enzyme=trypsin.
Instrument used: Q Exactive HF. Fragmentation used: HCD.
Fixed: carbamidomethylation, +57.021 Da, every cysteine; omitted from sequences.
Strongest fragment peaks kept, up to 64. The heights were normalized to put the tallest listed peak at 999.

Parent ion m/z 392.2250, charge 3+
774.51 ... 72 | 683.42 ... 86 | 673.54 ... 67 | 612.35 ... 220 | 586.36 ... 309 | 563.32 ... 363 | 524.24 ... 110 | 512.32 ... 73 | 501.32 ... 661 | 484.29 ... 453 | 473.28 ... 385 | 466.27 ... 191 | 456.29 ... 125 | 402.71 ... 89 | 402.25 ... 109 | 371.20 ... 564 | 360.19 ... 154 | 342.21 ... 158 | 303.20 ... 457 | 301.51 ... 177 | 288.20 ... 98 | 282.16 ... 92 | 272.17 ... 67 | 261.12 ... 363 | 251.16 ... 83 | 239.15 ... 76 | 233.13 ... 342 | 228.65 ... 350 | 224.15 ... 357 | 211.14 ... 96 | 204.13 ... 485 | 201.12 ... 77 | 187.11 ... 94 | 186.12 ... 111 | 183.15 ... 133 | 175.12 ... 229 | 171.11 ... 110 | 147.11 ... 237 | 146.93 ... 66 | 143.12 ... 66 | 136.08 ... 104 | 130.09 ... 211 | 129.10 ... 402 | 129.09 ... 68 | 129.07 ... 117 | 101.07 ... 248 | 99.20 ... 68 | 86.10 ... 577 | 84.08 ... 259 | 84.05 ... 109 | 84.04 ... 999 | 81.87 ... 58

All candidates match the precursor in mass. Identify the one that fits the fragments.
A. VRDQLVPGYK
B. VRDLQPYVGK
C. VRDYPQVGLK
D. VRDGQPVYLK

It's B: VRDLQPYVGK. Matched b and y ions: 5 for A, 9 for B, 2 for C and 2 for D.

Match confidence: 0.99
Explained peaks:
84.04 imm. Q-NH3
84.08 imm. K-NH3
86.10 imm. L/I
101.07 imm. Q
129.10 y1-H2O
130.09 y1-NH3
136.08 imm. Y
147.11 y1
186.12 y2-H2O
187.11 y2-NH3
204.13 y2
239.15 b2-NH3
282.16 y5++
303.20 y3
360.19 int(PYV)
371.20 b3
456.29 a4
466.27 y4
484.29 b4
563.32 y5
612.35 b5